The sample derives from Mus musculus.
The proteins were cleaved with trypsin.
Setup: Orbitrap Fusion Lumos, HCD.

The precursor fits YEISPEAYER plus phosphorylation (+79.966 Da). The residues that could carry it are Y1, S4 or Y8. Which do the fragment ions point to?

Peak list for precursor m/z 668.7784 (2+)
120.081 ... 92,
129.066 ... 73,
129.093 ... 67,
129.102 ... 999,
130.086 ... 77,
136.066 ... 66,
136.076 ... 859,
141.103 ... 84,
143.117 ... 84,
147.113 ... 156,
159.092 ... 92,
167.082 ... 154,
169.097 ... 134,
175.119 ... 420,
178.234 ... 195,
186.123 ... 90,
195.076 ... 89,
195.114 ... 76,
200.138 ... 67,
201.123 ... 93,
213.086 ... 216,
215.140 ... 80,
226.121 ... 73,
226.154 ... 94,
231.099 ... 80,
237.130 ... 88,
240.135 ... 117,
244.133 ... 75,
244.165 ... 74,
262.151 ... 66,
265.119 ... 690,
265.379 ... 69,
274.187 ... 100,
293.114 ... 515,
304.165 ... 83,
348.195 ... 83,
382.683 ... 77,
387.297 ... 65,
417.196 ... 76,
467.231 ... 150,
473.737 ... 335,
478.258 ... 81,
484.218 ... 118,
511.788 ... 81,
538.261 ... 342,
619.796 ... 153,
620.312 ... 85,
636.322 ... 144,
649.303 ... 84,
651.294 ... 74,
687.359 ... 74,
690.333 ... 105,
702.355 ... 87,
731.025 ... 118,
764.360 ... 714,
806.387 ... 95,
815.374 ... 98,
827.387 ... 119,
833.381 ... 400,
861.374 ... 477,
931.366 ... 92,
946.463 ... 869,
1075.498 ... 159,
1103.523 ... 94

Site assignment: S4 (YEIS(ph)PEAYER). S4 fits b2 at 293.114 and y7 at 931.366; the alternative, Y1, fails to. Looking at y3 at 467.231, y4 at 538.261 and y6 at 764.360, the match is with S4, not with Y8.

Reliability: firm
What each peak is: 946.463 = y8-98, 136.076 = imm. Y, 764.360 = y6, 265.119 = a2, 293.114 = b2, 175.119 = y1, 833.381 = y7-98, 538.261 = y4, 473.737 = y8-98(2+), 1075.498 = y9-98, 619.796 = p-98(2+), 467.231 = y3, 931.366 = y7, 649.303 = y5-18, 304.165 = y2, 382.683 = y6(2+), 417.196 = y7-98(2+)